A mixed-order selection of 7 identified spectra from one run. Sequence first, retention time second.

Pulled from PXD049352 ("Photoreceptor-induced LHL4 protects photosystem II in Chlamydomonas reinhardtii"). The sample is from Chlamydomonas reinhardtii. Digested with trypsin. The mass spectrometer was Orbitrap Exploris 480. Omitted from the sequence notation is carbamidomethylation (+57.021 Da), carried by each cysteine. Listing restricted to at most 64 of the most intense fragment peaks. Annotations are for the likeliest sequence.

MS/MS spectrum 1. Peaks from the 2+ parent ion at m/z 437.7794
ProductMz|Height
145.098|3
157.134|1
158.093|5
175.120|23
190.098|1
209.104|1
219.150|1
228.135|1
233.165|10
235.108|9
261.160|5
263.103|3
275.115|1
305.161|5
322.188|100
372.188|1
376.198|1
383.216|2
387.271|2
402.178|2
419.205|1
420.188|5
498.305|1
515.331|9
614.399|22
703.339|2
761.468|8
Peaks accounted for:
175.120 y1
387.271 y3
515.331 y4
614.399 y5
761.468 y6
261.160 b2
158.093 y1-NH3
498.305 y4-NH3
233.165 a2
Peptide candidates:
1. LFVQLVR 0.99
Eluted at 70.9 min

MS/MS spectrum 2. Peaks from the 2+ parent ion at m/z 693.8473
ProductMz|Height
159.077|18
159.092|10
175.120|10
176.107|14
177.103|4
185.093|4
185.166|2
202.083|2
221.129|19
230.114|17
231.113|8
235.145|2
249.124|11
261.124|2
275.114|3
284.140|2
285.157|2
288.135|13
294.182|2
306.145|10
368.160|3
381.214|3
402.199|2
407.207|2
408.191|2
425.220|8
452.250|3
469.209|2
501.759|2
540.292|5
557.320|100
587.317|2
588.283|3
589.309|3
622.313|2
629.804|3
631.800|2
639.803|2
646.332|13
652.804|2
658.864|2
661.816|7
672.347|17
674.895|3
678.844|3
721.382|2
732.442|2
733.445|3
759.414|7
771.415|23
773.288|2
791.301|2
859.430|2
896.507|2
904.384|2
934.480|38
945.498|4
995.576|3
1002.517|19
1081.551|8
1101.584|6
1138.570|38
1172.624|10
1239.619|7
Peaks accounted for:
175.120 y1
557.320 y4
672.347 y5
771.415 y6
934.480 y7
1081.551 y8
1138.570 y9
1239.619 y10
249.124 b2
306.145 b3
540.292 y4-NH3
231.113 b2-H2O
288.135 b3-H2O
221.129 a2
284.140 internal PW
368.160 internal GFY
469.209 internal TGFY
159.092 W immonium
Peptide candidates:
1. FTGFYVDPWVR 0.99
Apparently also in the isolation window: TGAMNSGDGIAVGWLGHASFK [z=3] - b2 159.077, b3 230.114, y2 294.182, y3 381.214, y4 452.250, y5 589.309, y6 646.332, y7 759.414, b9 791.301, b10 904.384, y8 945.498, y9 1002.517, y10 1101.584, y11 1172.624
Eluted at 91.0 min

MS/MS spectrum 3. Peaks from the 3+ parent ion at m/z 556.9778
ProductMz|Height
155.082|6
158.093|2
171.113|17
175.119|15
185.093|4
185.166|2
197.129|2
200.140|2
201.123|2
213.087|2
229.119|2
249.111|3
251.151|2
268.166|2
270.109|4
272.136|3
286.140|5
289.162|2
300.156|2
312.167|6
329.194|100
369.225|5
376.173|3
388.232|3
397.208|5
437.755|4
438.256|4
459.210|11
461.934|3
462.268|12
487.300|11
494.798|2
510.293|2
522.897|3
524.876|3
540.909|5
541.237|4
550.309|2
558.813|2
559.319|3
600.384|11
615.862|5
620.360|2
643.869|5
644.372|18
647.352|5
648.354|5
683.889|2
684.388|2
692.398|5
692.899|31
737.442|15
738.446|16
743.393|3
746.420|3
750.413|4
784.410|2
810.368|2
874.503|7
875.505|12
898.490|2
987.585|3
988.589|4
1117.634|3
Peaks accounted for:
175.119 y1
289.162 y2
388.232 y3
487.300 y4
600.384 y5
737.442 y6
369.225 y6 2+
874.503 y7
437.755 y7 2+
987.585 y8
558.813 y9 2+
643.869 y11 2+
692.398 y12 2+
461.934 y12 3+
171.113 b2
286.140 b3
158.093 y1-NH3
272.136 y2-NH3
550.309 y9-NH3 2+
683.889 y12-NH3 2+
268.166 internal PGL
270.109 internal DPG
300.156 internal GLE
397.208 internal PGLE
510.293 internal PGLEL
647.352 internal PGLELH
438.256 y7 2+ isotope
684.388 y12-NH3 2+ isotope
Peptide candidates:
1. GLDPGLELHHIVVNR 0.99
Eluted at 67.0 min

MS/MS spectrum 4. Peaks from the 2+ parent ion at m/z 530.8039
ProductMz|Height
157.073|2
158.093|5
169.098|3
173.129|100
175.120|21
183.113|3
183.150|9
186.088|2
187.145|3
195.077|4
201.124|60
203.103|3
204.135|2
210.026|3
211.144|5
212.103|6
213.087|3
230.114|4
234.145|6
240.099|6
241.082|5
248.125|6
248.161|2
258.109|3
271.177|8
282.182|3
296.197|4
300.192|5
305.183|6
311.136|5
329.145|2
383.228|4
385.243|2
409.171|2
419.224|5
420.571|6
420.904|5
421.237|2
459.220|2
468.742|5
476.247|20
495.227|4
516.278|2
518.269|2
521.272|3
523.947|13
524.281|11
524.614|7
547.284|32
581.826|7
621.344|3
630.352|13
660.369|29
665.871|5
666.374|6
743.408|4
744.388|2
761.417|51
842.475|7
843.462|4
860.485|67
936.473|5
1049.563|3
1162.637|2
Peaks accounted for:
248.161 y2
305.183 y3
419.224 y4
476.247 y5
547.284 y6
660.369 y7
761.417 y8
860.485 y9
201.124 b2
300.192 b3
459.220 y5-NH3
230.114 y5-NH3 2+
743.408 y8-H2O
744.388 y8-NH3
842.475 y9-H2O
843.462 y9-NH3
183.113 b2-H2O
282.182 b3-H2O
383.228 b4-H2O
173.129 a2
385.243 internal VTLA
Peptide candidates:
1. TVVTLAGNGTK 0.99
Eluted at 32.6 min

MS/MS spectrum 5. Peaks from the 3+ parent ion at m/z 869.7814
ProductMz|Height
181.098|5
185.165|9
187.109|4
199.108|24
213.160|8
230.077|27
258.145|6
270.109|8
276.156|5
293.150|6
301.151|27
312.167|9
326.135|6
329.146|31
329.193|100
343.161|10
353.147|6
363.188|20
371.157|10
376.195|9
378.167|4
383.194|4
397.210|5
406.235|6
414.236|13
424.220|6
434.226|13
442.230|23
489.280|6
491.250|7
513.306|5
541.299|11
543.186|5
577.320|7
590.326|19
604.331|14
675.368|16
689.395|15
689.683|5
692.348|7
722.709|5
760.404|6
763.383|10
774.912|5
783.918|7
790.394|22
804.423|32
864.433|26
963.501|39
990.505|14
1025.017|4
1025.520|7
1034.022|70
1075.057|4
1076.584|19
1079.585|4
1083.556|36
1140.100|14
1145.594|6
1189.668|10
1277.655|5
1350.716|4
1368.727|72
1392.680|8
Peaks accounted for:
376.195 y3
489.280 y4
590.326 y5
689.395 y6
804.423 y7
1079.585 y9
990.505 y18 2+
1034.022 y19 2+
1083.556 y20 2+
1140.100 y21 2+
230.077 b3
329.146 b4
442.230 b5
541.299 b6
1189.668 y10-H2O
1025.017 y19-H2O 2+
424.220 b5-H2O
301.151 a4
414.236 a5
513.306 a6
1025.520 y19-H2O 2+ isotope
Peptide candidates:
1. GGDVLVSEDAGLASEKFKDVTINSR 0.99
Eluted at 67.2 min

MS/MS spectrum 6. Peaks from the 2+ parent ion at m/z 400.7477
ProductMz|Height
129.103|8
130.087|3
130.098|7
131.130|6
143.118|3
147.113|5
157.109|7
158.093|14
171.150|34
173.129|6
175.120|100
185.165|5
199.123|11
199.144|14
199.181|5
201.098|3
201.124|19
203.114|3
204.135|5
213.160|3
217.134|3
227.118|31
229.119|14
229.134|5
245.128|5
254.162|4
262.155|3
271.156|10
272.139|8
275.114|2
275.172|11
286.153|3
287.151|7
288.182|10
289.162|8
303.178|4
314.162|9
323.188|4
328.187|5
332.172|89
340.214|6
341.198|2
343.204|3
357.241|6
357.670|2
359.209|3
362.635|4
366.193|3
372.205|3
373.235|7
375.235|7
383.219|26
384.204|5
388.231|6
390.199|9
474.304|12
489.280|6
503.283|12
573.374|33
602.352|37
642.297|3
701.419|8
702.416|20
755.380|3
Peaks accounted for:
147.113 y1
204.135 y2
275.172 y3
390.199 y4
503.283 y5
602.352 y6
701.419 y7
199.144 b2
129.103 y1-H2O
130.087 y1-NH3
171.150 a2
Peptide candidates:
1. VVVLDAGK 0.99
Apparently also in the isolation window: VEVVTVR [z=2] - y1 175.120, b2 229.119, b3 328.187, y3 375.235, y4 474.304, y5 573.374, y6 702.416
Eluted at 33.2 min

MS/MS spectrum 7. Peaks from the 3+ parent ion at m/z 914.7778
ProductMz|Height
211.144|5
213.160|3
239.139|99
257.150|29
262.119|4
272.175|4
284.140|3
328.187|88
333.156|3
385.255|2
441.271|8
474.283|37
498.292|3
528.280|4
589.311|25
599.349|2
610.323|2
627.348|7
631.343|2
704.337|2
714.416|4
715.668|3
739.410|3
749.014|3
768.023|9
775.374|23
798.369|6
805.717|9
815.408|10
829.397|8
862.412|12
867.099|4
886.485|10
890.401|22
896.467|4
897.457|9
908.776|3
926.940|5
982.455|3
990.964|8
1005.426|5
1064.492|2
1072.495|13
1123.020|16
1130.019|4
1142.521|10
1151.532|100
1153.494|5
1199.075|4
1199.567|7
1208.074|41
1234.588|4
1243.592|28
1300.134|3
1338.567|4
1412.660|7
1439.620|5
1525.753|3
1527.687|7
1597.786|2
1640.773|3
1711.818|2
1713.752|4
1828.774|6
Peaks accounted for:
474.283 y3
589.311 y4
704.337 y5
775.374 y6
890.401 y7
1005.426 y8
1338.567 y10
1439.620 y11
798.369 y12 2+
862.412 y13 2+
926.940 y14 2+
990.964 y15 2+
1072.495 y16 2+
1123.020 y17 2+
1151.532 y18 2+
1208.074 y19 2+
805.717 y19 3+
1243.592 y20 2+
829.397 y20 3+
1300.134 y21 2+
257.150 b2
328.187 b3
441.271 b4
498.292 b5
982.455 y15-NH3 2+
1142.521 y18-H2O 2+
1199.075 y19-H2O 2+
1199.567 y19-NH3 2+
1234.588 y20-H2O 2+
239.139 b2-H2O
908.776 prec-H2O 3+
Peptide candidates:
1. (ac)-TIAIGTYQEKRTWFDDADDWLR 0.99
Eluted at 98.3 min